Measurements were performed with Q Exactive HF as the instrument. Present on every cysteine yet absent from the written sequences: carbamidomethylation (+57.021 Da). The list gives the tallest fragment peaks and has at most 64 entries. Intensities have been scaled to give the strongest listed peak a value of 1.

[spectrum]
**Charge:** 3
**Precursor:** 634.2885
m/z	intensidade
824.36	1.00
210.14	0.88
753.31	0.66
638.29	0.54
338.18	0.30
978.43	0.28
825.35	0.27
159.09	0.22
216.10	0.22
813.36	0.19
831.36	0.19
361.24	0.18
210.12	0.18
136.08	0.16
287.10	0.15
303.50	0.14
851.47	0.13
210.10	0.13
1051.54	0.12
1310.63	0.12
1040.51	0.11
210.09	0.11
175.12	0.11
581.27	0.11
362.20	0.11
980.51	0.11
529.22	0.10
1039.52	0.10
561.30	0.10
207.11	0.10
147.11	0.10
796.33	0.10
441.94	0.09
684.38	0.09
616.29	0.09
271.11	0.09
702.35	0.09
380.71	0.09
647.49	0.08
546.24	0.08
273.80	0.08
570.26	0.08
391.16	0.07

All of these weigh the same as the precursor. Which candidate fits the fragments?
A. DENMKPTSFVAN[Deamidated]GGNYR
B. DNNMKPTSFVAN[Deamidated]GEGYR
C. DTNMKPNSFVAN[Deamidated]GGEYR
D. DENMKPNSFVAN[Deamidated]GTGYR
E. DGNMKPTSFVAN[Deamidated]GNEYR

(E)
The matched b and y ions number 2 for A, 3 for B, 3 for C, 2 for D and 10 for E.

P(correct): 99%
Peak annotations:
136.08 Y immonium
175.12 y1
287.10 b3
338.18 y2
529.22 b5-NH3
546.24 b5
570.26 y10-H2O²⁺
581.27 y4
638.29 y5
753.31 y6
813.36 b8-H2O
824.36 y7
825.35 y7 M+1
831.36 b8
978.43 b9